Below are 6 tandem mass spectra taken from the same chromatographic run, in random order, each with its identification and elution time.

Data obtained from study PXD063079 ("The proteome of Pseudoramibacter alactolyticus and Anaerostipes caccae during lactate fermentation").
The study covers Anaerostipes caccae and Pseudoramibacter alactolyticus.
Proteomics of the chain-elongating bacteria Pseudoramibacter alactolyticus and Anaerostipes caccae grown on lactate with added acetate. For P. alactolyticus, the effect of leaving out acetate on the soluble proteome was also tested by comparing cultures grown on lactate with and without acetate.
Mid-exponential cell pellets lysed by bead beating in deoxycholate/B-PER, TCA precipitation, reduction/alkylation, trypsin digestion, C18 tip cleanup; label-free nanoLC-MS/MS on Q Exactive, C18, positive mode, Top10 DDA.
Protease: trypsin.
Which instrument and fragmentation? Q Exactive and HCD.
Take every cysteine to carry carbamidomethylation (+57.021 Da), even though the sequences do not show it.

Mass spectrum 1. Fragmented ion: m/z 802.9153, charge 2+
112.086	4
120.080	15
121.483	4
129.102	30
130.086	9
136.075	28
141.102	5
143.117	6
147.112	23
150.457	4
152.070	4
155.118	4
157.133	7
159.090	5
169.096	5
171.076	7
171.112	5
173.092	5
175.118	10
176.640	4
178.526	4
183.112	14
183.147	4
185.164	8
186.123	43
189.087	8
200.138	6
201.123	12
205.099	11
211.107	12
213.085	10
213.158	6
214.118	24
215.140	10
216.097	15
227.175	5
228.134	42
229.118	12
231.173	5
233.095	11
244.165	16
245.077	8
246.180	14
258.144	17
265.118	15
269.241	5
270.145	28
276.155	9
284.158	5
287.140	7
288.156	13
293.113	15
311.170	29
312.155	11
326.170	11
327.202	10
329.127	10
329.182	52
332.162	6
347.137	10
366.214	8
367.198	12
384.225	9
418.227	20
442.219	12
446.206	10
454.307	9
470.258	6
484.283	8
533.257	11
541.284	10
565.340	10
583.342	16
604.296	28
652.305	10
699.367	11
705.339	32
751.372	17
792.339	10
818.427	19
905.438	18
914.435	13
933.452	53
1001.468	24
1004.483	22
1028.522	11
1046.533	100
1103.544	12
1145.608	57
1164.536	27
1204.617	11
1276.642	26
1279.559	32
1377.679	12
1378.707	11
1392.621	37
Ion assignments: 147.11 -> y1 +K, 246.18 -> y2 +V, 418.23 -> y4 +GD, 533.26 -> y5 +D, 604.30 -> y6 +A, 705.34 -> y7 +T, 818.43 -> y8 +L, 933.45 -> y9 +D, 1046.53 -> y10 +L, 1145.61 -> y11 +V, 1276.64 -> y12 +M, 1377.68 -> y13 +T, 228.13 -> b2 +LN, 329.18 -> b3 +T, 129.10 -> y1-H2O, 130.09 -> y1-NH3, 1028.52 -> y10-H2O, 211.11 -> b2-NH3, 311.17 -> b3-H2O, 312.16 -> b3-NH3, 541.28 -> b5-H2O, 200.14 -> a2, 329.13 -> NTM-H2O internal, 332.16 -> TMV internal, 347.14 -> NTM internal, 446.21 -> NTMV internal
Peptide candidates:
  LNTMVLDLTADGDVK [0.99]
Elution time: 43.8 minutes

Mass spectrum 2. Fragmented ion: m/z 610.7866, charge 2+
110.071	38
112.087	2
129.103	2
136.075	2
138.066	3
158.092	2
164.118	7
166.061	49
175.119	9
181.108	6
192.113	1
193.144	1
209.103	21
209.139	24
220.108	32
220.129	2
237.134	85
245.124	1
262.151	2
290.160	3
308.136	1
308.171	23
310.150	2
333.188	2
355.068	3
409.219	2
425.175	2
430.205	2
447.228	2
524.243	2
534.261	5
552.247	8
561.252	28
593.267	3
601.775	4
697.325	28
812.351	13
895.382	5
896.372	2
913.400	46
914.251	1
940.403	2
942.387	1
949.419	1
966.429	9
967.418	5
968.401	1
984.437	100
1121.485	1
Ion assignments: 175.12 -> y1 +R, 262.15 -> y2 +S, 333.19 -> y3 +A, 447.23 -> y4 +N, 534.26 -> y5 +S, 697.33 -> y6 +Y, 812.35 -> y7 +D, 913.40 -> y8 +T, 984.44 -> y9 +A, 1121.49 -> y10 +H, 561.25 -> y10 2+, 237.13 -> b2 +VH, 308.17 -> b3 +A, 409.22 -> b4 +T, 524.24 -> b5 +D, 158.09 -> y1-NH3, 245.12 -> y2-NH3, 430.21 -> y4-NH3, 895.38 -> y8-H2O, 896.37 -> y8-NH3, 966.43 -> y9-H2O, 967.42 -> y9-NH3, 552.25 -> y10-H2O 2+, 290.16 -> b3-H2O, 942.39 -> b9-NH3, 209.14 -> a2, 601.78 -> precursor-H2O 2+, 181.11 -> HA-CO internal, 209.10 -> HA internal, 310.15 -> HAT internal, 425.18 -> HATD internal, 110.07 -> imm. H, 112.09 -> imm. R-NH3, 136.08 -> imm. Y
Peptide candidates:
  VHATDYSNASR [0.99]
Elution time: 14.5 minutes

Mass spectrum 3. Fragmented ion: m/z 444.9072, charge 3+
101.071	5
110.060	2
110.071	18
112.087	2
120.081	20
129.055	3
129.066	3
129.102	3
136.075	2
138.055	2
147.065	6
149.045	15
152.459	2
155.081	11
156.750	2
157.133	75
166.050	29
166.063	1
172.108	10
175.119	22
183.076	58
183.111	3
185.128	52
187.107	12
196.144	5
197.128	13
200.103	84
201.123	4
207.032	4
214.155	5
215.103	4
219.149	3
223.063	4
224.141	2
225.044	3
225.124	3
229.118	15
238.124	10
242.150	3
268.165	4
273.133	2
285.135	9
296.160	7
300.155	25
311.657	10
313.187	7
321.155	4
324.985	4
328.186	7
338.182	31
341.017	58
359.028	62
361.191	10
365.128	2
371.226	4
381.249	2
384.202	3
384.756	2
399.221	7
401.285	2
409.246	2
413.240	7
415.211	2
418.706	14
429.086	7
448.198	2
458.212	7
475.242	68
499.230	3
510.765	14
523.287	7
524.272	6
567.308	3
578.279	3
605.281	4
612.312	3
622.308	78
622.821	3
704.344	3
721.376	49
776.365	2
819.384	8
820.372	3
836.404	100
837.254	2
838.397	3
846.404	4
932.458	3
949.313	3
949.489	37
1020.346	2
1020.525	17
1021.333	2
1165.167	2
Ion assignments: 175.12 -> y1 +R, 338.18 -> y2 +Y, 475.24 -> y3 +H, 238.12 -> y3 2+, 622.31 -> y4 +F, 311.66 -> y4 2+, 721.38 -> y5 +V, 361.19 -> y5 2+, 836.40 -> y6 +D, 418.71 -> y6 2+, 949.49 -> y7 +L, 1020.53 -> y8 +A, 510.77 -> y8 2+, 567.31 -> y9 2+ +L, 200.10 -> b2 +AQ, 313.19 -> b3 +L, 321.16 -> y2-NH3, 458.21 -> y3-NH3, 605.28 -> y4-NH3, 704.34 -> y5-NH3, 819.38 -> y6-NH3, 932.46 -> y7-NH3, 622.82 -> y10-NH3 2+, 183.08 -> b2-NH3, 296.16 -> b3-NH3, 172.11 -> a2, 157.13 -> LA-CO internal, 185.13 -> LA internal, 187.11 -> DV-CO internal, 201.12 -> LD-CO internal, 214.16 -> QL-CO internal, 215.10 -> DV internal, 229.12 -> LD internal, 242.15 -> QL internal, 285.14 -> FH internal, 300.16 -> ALD internal, 328.19 -> LDV internal, 384.20 -> VFH internal, 399.22 -> ALDV internal, 413.24 -> LALD internal, 448.20 -> FHY internal, 499.23 -> DVFH internal, 101.07 -> imm. Q, 110.07 -> imm. H, 112.09 -> imm. R-NH3, 120.08 -> imm. F, 136.08 -> imm. Y
Peptide candidates:
  AQLALDVFHYR [0.99]
Elution time: 39.4 minutes

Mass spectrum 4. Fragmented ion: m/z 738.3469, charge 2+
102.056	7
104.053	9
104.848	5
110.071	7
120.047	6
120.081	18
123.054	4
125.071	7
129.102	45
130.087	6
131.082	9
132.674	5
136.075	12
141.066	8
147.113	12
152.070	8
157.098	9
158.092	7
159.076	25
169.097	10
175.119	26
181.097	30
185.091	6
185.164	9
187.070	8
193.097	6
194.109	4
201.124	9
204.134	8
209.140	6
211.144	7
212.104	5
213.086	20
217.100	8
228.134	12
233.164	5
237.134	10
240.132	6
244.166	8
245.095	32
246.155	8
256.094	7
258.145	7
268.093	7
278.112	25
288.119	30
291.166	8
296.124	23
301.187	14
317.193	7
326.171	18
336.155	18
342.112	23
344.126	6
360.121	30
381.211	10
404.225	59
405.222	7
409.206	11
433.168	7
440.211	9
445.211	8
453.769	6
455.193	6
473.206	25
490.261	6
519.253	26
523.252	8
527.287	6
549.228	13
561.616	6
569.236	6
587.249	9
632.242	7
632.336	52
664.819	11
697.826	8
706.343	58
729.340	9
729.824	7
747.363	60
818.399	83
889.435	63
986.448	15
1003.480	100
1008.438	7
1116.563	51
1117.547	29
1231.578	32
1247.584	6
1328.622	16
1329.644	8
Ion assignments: 175.12 -> y1 +R, 246.16 -> y2 +A, 317.19 -> y3 +A, 404.23 -> y4 +S, 519.25 -> y5 +D, 632.34 -> y6 +I, 747.36 -> y7 +D, 818.40 -> y8 +A, 889.44 -> y9 +A, 1003.48 -> y10 +N, 1116.56 -> y11 +L, 664.82 -> y13 2+ +PD, 245.10 -> b2 +M(+15.99)P, 360.12 -> b3 +D, 473.21 -> b4 +L, 587.25 -> b5 +N, 158.09 -> y1-NH3, 986.45 -> y10-NH3, 181.10 -> b2-CH4SO, 296.12 -> b3-CH4SO, 342.11 -> b3-H2O, 409.21 -> b4-CH4SO, 455.19 -> b4-H2O, 523.25 -> b5-CH4SO, 569.24 -> b5-H2O, 120.05 -> a1, 217.10 -> a2, 445.21 -> a4, 706.34 -> precursor-CH4SO 2+, 729.34 -> precursor-H2O 2+, 729.82 -> precursor-NH3 2+, 131.08 -> SA-CO internal, 141.07 -> SA-H2O internal, 159.08 -> SA internal, 185.09 -> PD-CO internal, 187.07 -> AD internal, 213.09 -> PD internal, 228.13 -> LN internal, 326.17 -> PDL internal, 440.21 -> PDLN internal, 104.05 -> imm. M
Peptide candidates:
  M(+15.99)PDLNAADIDSAAR [0.99]
Elution time: 32.7 minutes

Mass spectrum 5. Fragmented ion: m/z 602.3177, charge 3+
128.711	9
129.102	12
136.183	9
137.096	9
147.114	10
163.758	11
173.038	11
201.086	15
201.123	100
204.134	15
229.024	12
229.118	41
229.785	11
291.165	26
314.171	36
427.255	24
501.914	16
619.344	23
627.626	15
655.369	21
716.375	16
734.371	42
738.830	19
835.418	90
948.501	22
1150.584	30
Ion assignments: 147.11 -> y1 +K, 204.13 -> y2 +G, 291.17 -> y3 +S, 619.34 -> y6 +NTI, 734.37 -> y7 +D, 835.42 -> y8 +T, 948.50 -> y9 +I, 1150.58 -> y11 +AM, 229.12 -> b2 +DL, 655.37 -> b6, 129.10 -> y1-H2O, 201.12 -> a2, 201.09 -> AE internal, 314.17 -> LAE internal, 427.26 -> LAEL internal
Peptide candidates:
  DLAELIAMITDNTISGK [0.99]
Elution time: 84.0 minutes

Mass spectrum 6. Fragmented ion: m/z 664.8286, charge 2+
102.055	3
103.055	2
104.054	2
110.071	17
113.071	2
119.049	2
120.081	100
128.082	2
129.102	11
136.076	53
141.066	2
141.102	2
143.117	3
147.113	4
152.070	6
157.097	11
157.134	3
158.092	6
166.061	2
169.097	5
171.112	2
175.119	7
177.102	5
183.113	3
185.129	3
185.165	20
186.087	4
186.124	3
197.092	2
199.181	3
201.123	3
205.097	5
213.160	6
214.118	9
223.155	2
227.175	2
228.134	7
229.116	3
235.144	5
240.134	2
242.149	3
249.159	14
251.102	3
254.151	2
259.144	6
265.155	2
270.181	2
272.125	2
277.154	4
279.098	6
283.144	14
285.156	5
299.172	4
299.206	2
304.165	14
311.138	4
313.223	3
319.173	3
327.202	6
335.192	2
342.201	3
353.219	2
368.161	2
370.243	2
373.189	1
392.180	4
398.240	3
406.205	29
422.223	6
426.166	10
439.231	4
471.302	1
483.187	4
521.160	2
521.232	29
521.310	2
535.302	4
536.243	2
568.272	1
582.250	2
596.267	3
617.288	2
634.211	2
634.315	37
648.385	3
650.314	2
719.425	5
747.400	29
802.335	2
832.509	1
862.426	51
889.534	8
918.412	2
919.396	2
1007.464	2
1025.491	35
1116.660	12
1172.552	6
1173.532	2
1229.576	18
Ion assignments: 175.12 -> y1 +R, 319.17 -> y3 +SG, 406.21 -> y4 +S, 521.23 -> y5 +D, 634.32 -> y6 +L, 747.40 -> y7 +L, 862.43 -> y8 +D, 1025.49 -> y9 +Y, 1172.55 -> y10 +F, 1229.58 -> y11 +G, 157.10 -> b2 +VG, 304.17 -> b3 +F, 582.25 -> b5 +YD, 158.09 -> y1-NH3, 617.29 -> y6-NH3, 129.10 -> a2, 177.10 -> GF-CO internal, 199.18 -> LL-CO internal, 201.12 -> DL-CO internal, 205.10 -> GF internal, 227.18 -> LL internal, 229.12 -> DL internal, 251.10 -> YD-CO internal, 279.10 -> YD internal, 283.14 -> FY-CO internal, 311.14 -> FY internal, 342.20 -> DLL internal, 368.16 -> GFY internal, 392.18 -> YDL internal, 426.17 -> FYD internal, 483.19 -> GFYD internal, 120.08 -> imm. F, 136.08 -> imm. Y
Peptide candidates:
  VGFYDLLDSSGR [0.99]
Elution time: 47.1 minutes